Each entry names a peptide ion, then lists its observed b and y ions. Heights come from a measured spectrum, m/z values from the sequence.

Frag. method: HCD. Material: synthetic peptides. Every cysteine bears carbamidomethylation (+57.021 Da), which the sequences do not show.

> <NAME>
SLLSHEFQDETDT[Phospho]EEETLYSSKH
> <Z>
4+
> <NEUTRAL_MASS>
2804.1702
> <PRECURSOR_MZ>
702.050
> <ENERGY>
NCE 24
Ion m/z|INTENSITY|ion
156.077|70|y1
201.123|330|b2
314.207|40|b3
458.236|70|y4
471.738|70|b8++
529.251|100|b9++
540.554|60|y13+++
547.262|50|y9++
593.772|70|b10++
621.299|130|y5
644.296|50|b11++
759.803|150|y12++
802.320|70|y19+++
810.327|320|y13++
814.409|80|b7
831.331|210|y20+++
869.025|999|y21+++
874.849|90|y14++
932.362|290|y15++
942.468|50|b8
996.391|50|y16++
1057.495|50|b9
END

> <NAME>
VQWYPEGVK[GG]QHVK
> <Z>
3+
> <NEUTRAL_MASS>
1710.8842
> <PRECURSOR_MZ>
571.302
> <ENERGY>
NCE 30
Ion m/z|INTENSITY|ion
147.113|40|y1
228.134|250|b2
246.181|30|y2
377.222|10|y5++
383.240|30|y3
414.214|40|b3
455.267|30|y7++
511.299|50|y4
519.788|20|y8++
568.315|999|y9++
577.277|20|b4
649.846|220|y10++
742.886|110|y11++
753.437|70|y5
852.505|10|y6
909.526|80|y7
1038.569|30|y8
1135.622|240|y9
END

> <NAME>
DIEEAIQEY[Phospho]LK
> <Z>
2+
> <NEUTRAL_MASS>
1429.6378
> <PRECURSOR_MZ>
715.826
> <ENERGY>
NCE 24
Ion m/z|INTENSITY|ion
147.113|140|y1
229.118|729|b2
260.197|110|y2
358.161|460|b3
380.667|20|y5++
437.210|60|y6++
472.728|10|y7++
487.203|390|b4
503.227|200|y3
537.249|50|y8++
558.241|739|b5
601.771|500|y9++
632.269|460|y4
671.325|300|b6
760.328|569|y5
799.383|60|b7
873.412|869|y6
928.426|70|b8
944.449|999|y7
1073.491|629|y8
1171.455|50|b9
1202.534|639|y9
1284.540|20|b10
END